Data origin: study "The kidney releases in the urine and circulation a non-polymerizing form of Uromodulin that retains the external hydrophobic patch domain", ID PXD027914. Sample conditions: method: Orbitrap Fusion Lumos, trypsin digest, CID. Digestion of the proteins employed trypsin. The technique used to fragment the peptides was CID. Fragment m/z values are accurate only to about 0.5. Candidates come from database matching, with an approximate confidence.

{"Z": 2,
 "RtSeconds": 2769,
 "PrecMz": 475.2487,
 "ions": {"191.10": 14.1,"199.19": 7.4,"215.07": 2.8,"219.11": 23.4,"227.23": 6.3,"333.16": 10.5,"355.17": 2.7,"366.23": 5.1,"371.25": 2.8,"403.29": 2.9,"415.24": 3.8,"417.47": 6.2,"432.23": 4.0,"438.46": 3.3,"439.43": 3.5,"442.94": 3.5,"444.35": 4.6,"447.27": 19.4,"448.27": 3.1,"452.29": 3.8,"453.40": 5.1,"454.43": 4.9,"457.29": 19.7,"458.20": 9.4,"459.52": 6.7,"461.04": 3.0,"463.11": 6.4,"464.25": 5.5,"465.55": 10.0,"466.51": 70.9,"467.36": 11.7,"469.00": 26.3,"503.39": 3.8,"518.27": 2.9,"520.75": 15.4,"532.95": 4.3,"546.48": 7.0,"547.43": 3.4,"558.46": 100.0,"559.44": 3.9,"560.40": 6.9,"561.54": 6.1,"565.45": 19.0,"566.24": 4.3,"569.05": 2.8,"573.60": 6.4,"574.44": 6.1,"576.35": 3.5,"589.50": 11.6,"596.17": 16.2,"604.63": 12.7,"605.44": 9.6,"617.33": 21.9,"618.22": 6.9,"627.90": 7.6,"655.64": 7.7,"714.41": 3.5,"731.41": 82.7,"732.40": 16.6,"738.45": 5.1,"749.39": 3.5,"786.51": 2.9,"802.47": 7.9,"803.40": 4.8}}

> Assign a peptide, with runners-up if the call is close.
FANGINWK
Reliability: 99%

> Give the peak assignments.
y3 (447.27), y4 (560.40), y6 (731.41), y7 (802.47), b2 (219.11), b5 (503.39), b7 (803.40), y6-NH3 (714.41), a2 (191.10), y2 or b3 (333.16), y5 or b6 (617.33), p-H2O^2+ (466.51), y3 M+1 (448.27), y6 M+1 (732.40)